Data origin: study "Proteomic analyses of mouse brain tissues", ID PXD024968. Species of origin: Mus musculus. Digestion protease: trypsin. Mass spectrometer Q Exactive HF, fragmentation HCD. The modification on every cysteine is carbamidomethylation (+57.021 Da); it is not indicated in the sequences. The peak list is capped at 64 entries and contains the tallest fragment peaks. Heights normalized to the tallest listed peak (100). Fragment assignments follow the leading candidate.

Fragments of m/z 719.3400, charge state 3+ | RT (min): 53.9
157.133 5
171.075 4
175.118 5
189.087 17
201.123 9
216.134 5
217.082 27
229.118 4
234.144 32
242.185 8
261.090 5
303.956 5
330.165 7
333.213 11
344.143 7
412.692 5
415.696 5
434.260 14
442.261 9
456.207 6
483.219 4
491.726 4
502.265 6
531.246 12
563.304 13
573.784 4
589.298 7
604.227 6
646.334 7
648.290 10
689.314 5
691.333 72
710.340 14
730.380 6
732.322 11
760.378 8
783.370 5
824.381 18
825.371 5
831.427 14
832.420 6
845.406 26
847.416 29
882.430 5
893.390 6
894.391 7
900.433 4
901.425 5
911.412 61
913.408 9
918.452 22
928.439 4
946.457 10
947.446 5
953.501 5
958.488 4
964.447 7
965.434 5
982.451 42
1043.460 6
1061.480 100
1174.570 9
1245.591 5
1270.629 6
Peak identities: 234.14 y2, 333.21 y3, 434.26 y4, 563.30 y5, 710.34 y6, 824.38 y7, 412.69 y7²⁺, 911.41 y8, 456.21 y8²⁺, 982.45 y9, 491.73 y9²⁺, 217.08 b2, 330.17 b3, 589.30 b5, 831.43 b7, 946.46 b8, 1061.48 b9, 531.25 b9²⁺, 1174.57 b10, 1245.59 b11, 216.13 y2-H2O, 760.38 y7-CH4SO, 847.42 y8-CH4SO, 893.39 y8-H2O, 894.39 y8-NH3, 918.45 y9-CH4SO, 964.45 y9-H2O, 965.43 y9-NH3, 483.22 y9-NH3²⁺, 928.44 b8-H2O, 1043.46 b9-H2O, 189.09 a2, 201.12 int TV, 229.12 int ID, 242.19 int LK, 261.09 int ME, 344.14 int IDD, 502.27 int ELKM
Peptide: SELKMEIDDLASNM[Oxidation]ETVSK
Conf.: confident, 99%
Also possible: none
Precursor error: -2.0 ppm
Intensity explained: 70%
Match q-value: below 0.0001
Residues whose order the peaks leave open: S1-E2, K4-M5, E6-I7, S18-K19